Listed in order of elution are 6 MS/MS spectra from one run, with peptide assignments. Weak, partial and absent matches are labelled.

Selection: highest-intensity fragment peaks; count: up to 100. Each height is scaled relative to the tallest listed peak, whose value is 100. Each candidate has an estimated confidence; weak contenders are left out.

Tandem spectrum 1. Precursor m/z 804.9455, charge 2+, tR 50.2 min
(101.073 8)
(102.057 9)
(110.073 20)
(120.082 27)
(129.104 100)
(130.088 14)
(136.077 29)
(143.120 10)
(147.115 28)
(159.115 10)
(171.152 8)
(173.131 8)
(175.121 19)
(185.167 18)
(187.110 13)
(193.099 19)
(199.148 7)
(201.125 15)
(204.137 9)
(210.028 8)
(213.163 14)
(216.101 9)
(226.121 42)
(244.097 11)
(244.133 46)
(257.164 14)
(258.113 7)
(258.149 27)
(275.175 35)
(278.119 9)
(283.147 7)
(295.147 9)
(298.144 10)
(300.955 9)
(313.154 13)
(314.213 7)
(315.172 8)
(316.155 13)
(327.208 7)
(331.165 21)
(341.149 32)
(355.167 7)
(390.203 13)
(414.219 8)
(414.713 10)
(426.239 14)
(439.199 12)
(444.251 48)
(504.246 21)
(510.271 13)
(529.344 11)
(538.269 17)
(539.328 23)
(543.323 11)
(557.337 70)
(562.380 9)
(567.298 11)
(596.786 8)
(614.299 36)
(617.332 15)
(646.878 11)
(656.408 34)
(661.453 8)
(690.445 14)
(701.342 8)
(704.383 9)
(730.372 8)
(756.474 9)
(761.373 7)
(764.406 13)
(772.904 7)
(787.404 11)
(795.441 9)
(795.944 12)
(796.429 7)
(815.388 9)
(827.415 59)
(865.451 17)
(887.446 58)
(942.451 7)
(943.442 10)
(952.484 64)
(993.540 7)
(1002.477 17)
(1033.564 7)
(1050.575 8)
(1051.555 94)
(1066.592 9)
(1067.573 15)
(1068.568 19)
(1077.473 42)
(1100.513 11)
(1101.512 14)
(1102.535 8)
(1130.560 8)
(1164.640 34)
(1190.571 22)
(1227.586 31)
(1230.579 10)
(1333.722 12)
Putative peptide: LSDKIVSTFLNDQK selected as M+1
Confidence: firm
Monoisotopic mass: 1606.8566 Da
Assigned peaks:
y1-H2O+: 129.104
y9+: 1051.555
b5+: 557.337
y8+: 952.484
b4+: 444.251
y2+: 275.175
y10+: 1164.640
b6+: 656.408
y1+: 147.115
F immonium: 120.082
y2-NH3+: 258.149
b5-H2O+: 539.328
y4+: 504.246
int(SDK): 331.165
y7+: 865.451
y5+: 617.332
b2+: 201.125
y2-H2O+: 257.164
y1-NH3+: 130.088
b4-H2O+: 426.239
int(SDK-H2O): 313.154
b3+: 316.155
y6+: 764.406
y3+: 390.203
parent-H2O++ 13C: 795.944
b12+: 1333.722
y11++: 646.878
a5+: 529.344
b3-H2O+: 298.144
parent-H2O++: 795.441
y12++: 704.383
a2+: 173.131
Q immonium: 101.073

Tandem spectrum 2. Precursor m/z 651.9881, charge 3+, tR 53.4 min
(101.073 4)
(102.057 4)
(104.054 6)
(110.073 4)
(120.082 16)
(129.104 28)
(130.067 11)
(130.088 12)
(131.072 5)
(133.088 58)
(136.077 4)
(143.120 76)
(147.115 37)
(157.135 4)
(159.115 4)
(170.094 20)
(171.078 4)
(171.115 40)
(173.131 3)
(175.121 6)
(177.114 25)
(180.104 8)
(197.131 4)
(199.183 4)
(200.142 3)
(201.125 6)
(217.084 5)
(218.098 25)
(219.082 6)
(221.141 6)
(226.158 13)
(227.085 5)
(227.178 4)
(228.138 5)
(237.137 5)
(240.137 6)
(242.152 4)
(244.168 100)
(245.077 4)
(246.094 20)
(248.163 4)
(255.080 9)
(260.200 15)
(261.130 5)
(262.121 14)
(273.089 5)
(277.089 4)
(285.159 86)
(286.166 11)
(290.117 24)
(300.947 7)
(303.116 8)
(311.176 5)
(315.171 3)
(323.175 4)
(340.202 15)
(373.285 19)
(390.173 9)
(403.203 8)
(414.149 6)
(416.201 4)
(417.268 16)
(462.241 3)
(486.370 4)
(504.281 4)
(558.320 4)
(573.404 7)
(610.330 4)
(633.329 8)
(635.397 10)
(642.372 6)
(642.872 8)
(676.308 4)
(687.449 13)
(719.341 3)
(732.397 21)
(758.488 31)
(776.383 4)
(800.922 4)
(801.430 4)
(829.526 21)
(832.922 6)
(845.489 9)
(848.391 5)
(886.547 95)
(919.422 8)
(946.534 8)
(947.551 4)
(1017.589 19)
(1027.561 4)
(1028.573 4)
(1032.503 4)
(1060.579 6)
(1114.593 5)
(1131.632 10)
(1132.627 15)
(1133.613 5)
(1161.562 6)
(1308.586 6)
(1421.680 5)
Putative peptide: SW[+15.9949]LM[+15.9949]ELAEEQFAKDPK
Confidence: tentative
Assigned peaks:
y2+: 244.168
y1+: 147.115
y1-H2O+: 129.104
b2+: 290.117
F immonium: 120.082
a2+: 262.121
y2-H2O+: 226.158
y1-NH3+: 130.088
b3+: 403.203
y3++: 180.104
y14++: 832.922
M immonium: 104.054
y14-CH4SO++ 13C: 801.430
E immonium: 102.057
y13++: 776.383
y14-CH4SO++: 800.922
Q immonium: 101.073

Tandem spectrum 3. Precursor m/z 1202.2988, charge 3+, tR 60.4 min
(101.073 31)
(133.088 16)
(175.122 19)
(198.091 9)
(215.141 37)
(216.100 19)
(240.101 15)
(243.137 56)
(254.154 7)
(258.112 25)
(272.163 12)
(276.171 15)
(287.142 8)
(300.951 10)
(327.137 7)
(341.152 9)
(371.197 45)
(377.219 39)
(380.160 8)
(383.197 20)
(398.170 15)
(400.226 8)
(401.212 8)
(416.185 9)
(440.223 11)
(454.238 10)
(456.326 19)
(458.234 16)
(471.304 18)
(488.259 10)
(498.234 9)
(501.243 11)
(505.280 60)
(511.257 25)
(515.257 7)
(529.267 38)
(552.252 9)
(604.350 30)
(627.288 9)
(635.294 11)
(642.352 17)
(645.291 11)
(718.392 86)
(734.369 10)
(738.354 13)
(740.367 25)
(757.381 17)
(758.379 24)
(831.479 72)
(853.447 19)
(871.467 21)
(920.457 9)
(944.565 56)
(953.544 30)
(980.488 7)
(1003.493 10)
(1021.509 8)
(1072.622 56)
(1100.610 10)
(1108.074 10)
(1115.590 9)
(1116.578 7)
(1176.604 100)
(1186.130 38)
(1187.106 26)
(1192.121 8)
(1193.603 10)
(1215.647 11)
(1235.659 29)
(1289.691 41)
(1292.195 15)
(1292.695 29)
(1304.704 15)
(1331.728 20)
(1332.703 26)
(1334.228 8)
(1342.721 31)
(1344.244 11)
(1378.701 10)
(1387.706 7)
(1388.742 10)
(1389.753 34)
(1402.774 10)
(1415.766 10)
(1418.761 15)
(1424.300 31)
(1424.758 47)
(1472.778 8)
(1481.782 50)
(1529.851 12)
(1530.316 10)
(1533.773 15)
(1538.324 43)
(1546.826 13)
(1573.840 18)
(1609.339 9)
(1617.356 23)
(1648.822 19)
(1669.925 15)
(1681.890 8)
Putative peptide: IEQSALDYTIVRPNELIDDNTMQLLNVQTTR selected as M+1
Confidence: firm
Monoisotopic mass: 3602.8250 Da; Species: Leuconostoc gelidum
Assigned peaks:
y6+: 718.392
y7+: 831.479
y4+: 505.280
b2+: 243.137
y8+: 944.565
y9+: 1072.622
y25++: 1481.782
b3+: 371.197
y26++: 1538.324
y3+: 377.219
b5+: 529.267
y20++: 1186.130
a2+: 215.141
b12+: 1389.753
Q immonium: 101.073
y23++: 1342.721
y5+: 604.350
y21++: 1235.659
y22++ 13C: 1292.695
int(EQ): 258.112
b5-H2O+: 511.257
b7+ 13C: 758.379
y28++: 1617.356
int(QS): 216.100
y14+: 1648.822
y1+: 175.122
y27++: 1573.840
b6+: 642.352
b7+: 757.381
b4+: 458.234
int(EQ-H2O): 240.101
y13+: 1533.773
y22++: 1292.195
y2+: 276.171
y11+: 1304.704
y12+: 1418.761
int(SAL): 272.163
b11-H2O+: 1215.647
b4-H2O+: 440.223
b24-NH3++: 1378.701
y4-NH3+: 488.259
y19++: 1108.074
int(PNEL): 454.238
b9-H2O+: 1003.493
b8+: 920.457
int(QS-H2O): 198.091
int(EQSA): 416.185
int(PNE): 341.152
int(QSAL): 400.226
b21-H2O++: 1192.121
b9+: 1021.509
y25-H2O++: 1472.778
b10-H2O+: 1116.578
int(SAL-H2O): 254.154

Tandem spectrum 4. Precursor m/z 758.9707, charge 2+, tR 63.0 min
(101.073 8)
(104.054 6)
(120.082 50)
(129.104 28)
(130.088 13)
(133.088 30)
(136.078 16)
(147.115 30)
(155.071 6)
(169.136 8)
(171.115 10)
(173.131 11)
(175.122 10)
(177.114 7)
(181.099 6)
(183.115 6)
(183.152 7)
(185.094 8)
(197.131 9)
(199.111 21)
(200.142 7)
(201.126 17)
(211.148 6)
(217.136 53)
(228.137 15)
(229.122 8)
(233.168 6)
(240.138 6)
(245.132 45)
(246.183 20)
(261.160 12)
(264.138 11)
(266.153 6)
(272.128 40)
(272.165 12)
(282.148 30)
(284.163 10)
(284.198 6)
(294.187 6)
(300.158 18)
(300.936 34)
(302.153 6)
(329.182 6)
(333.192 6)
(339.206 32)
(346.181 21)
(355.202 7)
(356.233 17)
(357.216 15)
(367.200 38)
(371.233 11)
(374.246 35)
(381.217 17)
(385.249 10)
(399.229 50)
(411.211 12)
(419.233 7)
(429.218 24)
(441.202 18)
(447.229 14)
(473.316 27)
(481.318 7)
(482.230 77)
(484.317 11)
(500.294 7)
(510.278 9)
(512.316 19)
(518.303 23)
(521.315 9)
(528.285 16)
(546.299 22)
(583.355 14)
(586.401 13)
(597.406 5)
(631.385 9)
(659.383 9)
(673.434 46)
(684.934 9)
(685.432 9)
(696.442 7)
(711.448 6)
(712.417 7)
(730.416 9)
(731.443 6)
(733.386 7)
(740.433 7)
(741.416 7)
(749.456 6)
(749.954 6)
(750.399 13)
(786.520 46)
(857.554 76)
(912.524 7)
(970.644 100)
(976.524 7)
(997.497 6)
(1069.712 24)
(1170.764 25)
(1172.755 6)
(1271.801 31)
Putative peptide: FPTTVLALSLVQVK selected as M+1
Confidence: firm
Monoisotopic mass: 1514.9072 Da
Assigned peaks:
y9+: 970.644
y8+: 857.554
a2+: 217.136
int(PTTV): 399.229
F immonium: 120.082
y6+: 673.434
y7+: 786.520
b2+: 245.132
y3+: 374.246
y12+: 1271.801
y1+: 147.115
int(PTT-H2O): 282.148
y1-H2O+: 129.104
y4+: 473.316
y11+: 1170.764
b4-H2O+: 429.218
y10+: 1069.712
a5+: 518.303
b5+: 546.299
b3+: 346.181
int(PT): 199.111
y2+: 246.183
int(PTTVL): 512.316
int(PTT): 300.158
y3-H2O+: 356.233
int(TV): 201.126
b5-H2O+: 528.285
y3-NH3+: 357.216
int(VQ): 228.137
int(PTTVLA): 583.355
b4+: 447.229
y5+: 586.401
y1-NH3+: 130.088
int(ALS): 272.165
int(TV-CO): 173.131
int(PT-CO): 171.115
y7-NH3++: 385.249
a6+: 631.385
b6+: 659.383
y13++ 13C: 685.432
b7+: 730.416
y13++: 684.934
Q immonium: 101.073
b9-H2O+: 912.524
b7-H2O+: 712.417
int(VQ-CO): 200.142
a4+: 419.233
int(VLA): 284.198
parent-NH3++: 749.954
int(TV-H2O): 183.115
int(PT-H2O): 181.099
parent-H2O++: 749.456

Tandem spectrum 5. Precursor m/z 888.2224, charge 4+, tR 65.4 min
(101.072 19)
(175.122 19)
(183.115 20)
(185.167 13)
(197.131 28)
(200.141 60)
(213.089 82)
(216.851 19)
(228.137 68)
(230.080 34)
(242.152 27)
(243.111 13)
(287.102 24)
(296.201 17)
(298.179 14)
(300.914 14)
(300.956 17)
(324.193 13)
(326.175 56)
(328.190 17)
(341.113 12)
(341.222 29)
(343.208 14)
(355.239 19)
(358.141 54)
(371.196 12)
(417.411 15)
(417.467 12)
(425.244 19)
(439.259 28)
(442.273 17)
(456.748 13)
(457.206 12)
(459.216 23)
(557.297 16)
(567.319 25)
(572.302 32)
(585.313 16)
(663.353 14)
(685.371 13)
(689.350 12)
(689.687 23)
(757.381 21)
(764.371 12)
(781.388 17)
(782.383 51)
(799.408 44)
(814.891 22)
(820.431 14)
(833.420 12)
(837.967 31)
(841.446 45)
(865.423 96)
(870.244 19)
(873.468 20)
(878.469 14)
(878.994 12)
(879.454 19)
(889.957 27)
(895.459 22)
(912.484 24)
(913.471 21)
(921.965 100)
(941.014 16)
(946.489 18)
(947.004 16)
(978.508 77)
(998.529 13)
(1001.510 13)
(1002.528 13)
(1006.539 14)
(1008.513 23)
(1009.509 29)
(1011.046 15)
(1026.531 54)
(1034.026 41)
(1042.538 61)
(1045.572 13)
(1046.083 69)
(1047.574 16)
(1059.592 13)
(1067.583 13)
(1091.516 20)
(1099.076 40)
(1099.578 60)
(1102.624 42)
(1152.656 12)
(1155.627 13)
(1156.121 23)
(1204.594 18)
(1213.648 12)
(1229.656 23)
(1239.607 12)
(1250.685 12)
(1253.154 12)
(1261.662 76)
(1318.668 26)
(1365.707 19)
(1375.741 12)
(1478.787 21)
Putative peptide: QVLTDNQLNPDIIQLITDTSHESVSTLLHM[+15.9949]R selected as M+2
Confidence: good
Monoisotopic mass: 3546.7988 Da; Species: Leuconostoc gelidum
Assigned peaks:
y16++: 921.965
y15++: 865.423
int(PD): 213.089
y17++: 978.508
y22++: 1261.662
b2+: 228.137
y18++: 1042.538
y19++ 13C: 1099.578
a2+: 200.141
int(PDI): 326.175
int(DNQ): 358.141
b9+: 1026.531
b7-NH3+: 782.383
y22+++: 841.446
b7+: 799.408
y18-NH3++: 1034.026
y19++: 1099.076
int(DN): 230.080
y4+: 572.302
b9-NH3+: 1009.509
b3+: 341.222
int(PDII): 439.259
int(QL): 242.152
y23++: 1318.668
int(PDIIQ): 567.319
b8+: 912.484
b9-H2O+: 1008.513
y3+: 459.216
y20++ 13C: 1156.121
y22-CH4SO++: 1229.656
b8-NH3+: 895.459
y14++: 814.891
y13++: 757.381
y7+: 873.468
int(IIQ): 355.239
y1+: 175.122
a1+: 101.072
b4-NH3+: 425.244
y23+++: 879.454
b4+: 442.273
b7-H2O+: 781.388
b5+: 557.297
y11++: 663.353
y20++: 1155.627
int(NQ): 243.111
b3-NH3+: 324.193
y22-NH3++: 1253.154
y15-CH4SO++: 833.420

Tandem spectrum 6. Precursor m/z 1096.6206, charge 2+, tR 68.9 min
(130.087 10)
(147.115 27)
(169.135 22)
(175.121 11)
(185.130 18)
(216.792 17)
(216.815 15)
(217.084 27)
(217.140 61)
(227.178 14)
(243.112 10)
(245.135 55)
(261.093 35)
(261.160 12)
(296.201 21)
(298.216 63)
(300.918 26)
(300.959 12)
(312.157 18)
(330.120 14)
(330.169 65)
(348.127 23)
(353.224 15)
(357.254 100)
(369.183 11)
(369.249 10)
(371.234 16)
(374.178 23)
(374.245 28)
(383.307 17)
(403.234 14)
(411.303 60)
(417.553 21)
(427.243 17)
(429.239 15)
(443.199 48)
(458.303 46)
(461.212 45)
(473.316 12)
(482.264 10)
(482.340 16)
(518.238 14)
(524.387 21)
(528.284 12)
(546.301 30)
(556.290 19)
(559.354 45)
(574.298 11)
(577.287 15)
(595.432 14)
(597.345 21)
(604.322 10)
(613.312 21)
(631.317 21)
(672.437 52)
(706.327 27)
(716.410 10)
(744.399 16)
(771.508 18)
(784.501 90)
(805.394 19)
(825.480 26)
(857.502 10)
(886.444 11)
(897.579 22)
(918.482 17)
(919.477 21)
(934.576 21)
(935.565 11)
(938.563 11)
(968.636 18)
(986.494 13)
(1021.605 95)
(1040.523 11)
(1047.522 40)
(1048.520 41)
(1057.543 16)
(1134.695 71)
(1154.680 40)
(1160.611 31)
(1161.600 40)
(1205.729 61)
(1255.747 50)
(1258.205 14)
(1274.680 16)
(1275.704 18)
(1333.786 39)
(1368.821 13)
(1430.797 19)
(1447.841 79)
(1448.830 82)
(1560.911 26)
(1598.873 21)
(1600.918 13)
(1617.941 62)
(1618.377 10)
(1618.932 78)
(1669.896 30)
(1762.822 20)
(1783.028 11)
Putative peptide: IMESLGLNQAISYVLTTPLK selected as M+1
Confidence: firm
Monoisotopic mass: 2190.1970 Da; Species: Leuconostoc gelidum
Assigned peaks:
y3+: 357.254
y9+: 1021.605
y13+: 1447.841
y15+ 13C: 1618.932
y10+: 1134.695
int(ESL): 330.169
y15+: 1617.941
y11+: 1205.729
a2+: 217.140
b2+: 245.135
y6+: 672.437
b4-H2O+: 443.199
y4+: 458.303
y5+: 559.354
b4+: 461.212
y12+: 1333.786
int(ME): 261.093
a5+: 546.301
y1+: 147.115
int(ES): 217.084
y14+: 1560.911
int(MES): 348.127
b3+: 374.178
y8+: 934.576
b6-H2O+: 613.312
b6+: 631.317
y13-NH3+: 1430.797
b5-H2O+: 556.290
y7+: 771.508
int(ESL-H2O): 312.157
int(AI): 185.130
b7+: 744.399
b10+: 1057.543
int(SLGL): 371.234
y15-NH3+: 1600.918
b10-NH3+: 1040.523
b5+: 574.298
int(NQ): 243.112
a7+: 716.410
y16-NH3++: 857.502
y1-NH3+: 130.087

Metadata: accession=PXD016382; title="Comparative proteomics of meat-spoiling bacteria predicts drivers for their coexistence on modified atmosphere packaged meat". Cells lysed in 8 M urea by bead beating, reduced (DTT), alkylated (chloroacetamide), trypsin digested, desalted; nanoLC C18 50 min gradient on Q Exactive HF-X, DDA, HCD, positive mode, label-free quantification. The sample: material: bacterial cells; medium: meat simulation medium; time: exponential growth phase. For digestion, trypsin was used. MS/MS on Q Exactive HF-X, fragmentation by HCD.